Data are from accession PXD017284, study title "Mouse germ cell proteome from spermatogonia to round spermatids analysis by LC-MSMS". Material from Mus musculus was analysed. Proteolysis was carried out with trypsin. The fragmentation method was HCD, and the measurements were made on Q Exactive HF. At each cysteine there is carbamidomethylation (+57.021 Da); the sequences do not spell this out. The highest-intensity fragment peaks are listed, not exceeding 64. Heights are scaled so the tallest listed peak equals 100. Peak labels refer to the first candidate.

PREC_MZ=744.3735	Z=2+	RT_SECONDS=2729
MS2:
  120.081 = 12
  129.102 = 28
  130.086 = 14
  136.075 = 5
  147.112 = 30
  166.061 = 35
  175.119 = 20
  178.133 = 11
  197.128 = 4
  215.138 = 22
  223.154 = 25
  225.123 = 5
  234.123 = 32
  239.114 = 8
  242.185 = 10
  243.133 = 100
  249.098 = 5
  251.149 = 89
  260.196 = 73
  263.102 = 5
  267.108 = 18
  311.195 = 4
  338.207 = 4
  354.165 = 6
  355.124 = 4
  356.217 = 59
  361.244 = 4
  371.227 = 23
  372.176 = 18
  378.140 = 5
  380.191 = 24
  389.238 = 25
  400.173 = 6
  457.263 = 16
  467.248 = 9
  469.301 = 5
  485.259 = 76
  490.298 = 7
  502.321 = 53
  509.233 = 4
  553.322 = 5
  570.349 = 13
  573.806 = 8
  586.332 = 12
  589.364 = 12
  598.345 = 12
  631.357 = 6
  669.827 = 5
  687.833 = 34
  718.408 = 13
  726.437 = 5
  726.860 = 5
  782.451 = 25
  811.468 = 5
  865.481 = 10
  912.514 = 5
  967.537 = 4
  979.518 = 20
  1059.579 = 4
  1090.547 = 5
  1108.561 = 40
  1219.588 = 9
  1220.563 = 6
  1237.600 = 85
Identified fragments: 120.081 imm F | 175.119 y1 | 223.154 a2 | 251.149 b2 | 380.191 b3 | 490.298 y4 | 509.233 b4 | 589.364 y5 | 687.833 y11++ | 718.408 y6 | 865.481 y7 | 979.518 y8 | 1090.547 y9-H2O | 1108.561 y9 | 1219.588 y10-H2O | 1237.600 y10
Peptide call: LHEENFEVTTLR
Conf.: 99%
Mods: none | Chemical formula: C65H102N18O22 | Monoisotopic mass: 1486.7416 Da | Share of listed intensity explained: 33% | Backbone bonds with an ion: 9 of 11 | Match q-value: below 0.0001 | Neutral mass: 1486.732 Da